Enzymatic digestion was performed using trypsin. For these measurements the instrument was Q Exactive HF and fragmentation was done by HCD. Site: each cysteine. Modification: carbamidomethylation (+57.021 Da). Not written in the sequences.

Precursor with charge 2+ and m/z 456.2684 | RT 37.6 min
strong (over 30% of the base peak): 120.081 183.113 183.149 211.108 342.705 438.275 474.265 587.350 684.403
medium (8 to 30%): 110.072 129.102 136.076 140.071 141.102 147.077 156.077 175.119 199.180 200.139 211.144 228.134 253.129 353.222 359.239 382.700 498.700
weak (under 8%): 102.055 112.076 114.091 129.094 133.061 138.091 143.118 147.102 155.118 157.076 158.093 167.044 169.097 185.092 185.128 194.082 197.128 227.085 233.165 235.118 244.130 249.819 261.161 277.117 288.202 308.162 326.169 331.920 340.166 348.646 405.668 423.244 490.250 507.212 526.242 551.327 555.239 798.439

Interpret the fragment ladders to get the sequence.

Since the precursor at m/z 456.2684 has charge 2+, its neutral mass is 910.522 Da.

Stepping through the y ions from the C-terminus, beginning from water plus a proton (19.018):
y1 175.119: +156.101 = R
y2 288.202: +113.083 = L/I
y3 359.239: +71.037 = A
y4 474.265: +115.026 = D
y5 587.350: +113.085 = L/I
y6 684.403: +97.053 = P
y7 798.439: +114.036 = N
What is left from the last y ion to MH+: 113.09 = L/I

b ions in order from the N-terminus, measured from a proton (1.007):
b2 228.134: +227.127 = a gap that fits A + R, or L/I + N, or Q + V (order open)
b4 438.275: +210.141 = a gap that fits L/I + P (order open)

The peptide matched here is LNPIDALR; its mass is calculated as 910.524 Da. The ladders do not distinguish L from I.

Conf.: near certain
Peak assignments:
158.093,y1-NH3
175.119,y1
183.149,internal PI-CO
185.128,internal AL
200.139,a2
211.108,b2-NH3
211.144,internal PI
228.134,b2
288.202,y2
308.162,b3-NH3
326.169,internal PID
342.705,y6++
359.239,y3
438.275,b4
474.265,y4
587.350,y5
684.403,y6
798.439,y7